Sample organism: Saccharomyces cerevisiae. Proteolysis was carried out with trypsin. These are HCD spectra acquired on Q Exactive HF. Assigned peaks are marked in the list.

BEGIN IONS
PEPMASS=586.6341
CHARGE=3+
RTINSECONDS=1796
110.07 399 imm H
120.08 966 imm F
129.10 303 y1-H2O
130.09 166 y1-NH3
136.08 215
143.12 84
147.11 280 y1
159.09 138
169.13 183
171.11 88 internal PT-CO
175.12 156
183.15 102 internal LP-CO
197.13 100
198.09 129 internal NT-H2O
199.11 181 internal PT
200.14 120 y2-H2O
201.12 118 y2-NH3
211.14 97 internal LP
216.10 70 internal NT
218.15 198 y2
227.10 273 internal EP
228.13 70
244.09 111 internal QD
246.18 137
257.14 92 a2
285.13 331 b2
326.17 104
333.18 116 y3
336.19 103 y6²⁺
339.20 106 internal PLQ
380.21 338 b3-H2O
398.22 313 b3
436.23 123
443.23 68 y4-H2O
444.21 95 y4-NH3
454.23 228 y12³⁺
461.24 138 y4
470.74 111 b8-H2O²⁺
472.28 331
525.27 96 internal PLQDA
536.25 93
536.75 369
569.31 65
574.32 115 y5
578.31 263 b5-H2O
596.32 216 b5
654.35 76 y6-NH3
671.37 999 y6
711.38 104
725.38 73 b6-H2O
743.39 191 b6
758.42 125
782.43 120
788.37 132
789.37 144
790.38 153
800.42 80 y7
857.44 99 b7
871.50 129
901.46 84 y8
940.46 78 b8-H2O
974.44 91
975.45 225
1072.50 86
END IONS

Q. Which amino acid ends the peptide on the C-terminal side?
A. It is lysine (K).

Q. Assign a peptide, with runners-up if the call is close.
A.
1. HFLPTFNTEPLQDAK	99%